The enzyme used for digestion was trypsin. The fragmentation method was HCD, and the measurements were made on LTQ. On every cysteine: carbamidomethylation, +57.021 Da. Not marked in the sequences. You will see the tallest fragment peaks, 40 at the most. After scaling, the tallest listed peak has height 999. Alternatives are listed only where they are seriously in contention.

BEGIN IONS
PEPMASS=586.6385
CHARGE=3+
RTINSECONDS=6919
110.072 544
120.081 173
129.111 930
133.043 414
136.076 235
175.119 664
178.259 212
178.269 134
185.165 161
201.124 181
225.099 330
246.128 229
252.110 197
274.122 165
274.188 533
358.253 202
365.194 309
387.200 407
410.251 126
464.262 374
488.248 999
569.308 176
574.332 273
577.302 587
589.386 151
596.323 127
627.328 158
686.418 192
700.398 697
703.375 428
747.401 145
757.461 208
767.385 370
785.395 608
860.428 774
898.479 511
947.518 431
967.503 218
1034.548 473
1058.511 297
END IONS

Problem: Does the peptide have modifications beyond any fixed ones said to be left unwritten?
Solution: No.

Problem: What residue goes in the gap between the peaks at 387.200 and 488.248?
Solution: It works out to 101.048, which fits threonine (T) (residue mass 101.048).

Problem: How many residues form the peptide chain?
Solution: Number of residues: 15.

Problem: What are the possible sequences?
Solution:
- NHLVYTGICLVTPDR	very strong, 99%

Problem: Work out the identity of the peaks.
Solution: Imm-H at 110.07, Imm-C(cam) at 133.04, Imm-Y at 136.08, y1+ at 175.12, internal VT at 201.12, internal IC-CO at 246.13, b2+ at 252.11, internal IC at 274.12, b3+ at 365.19, y3+ at 387.20, b4+ at 464.26, y4+ at 488.25, y5-H2O+ at 569.31, b10-H2O++ at 577.30, b5+ at 627.33, y6+ at 700.40, b7-H2O+ at 767.39, b7+ at 785.40, y7+ at 860.43, b8+ at 898.48, b9+ at 1058.51

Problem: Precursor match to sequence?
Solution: Expected m/z 586.6383; deviation +0.4 ppm.

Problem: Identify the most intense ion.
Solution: Ion y4+ is the peak at m/z 488.248: the last 4 residues (TPDR), charge 1+.

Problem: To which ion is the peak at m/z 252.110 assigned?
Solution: The peak at m/z 252.110 is the ion b2+, which here means the first 2 residues (NH), charge 1+.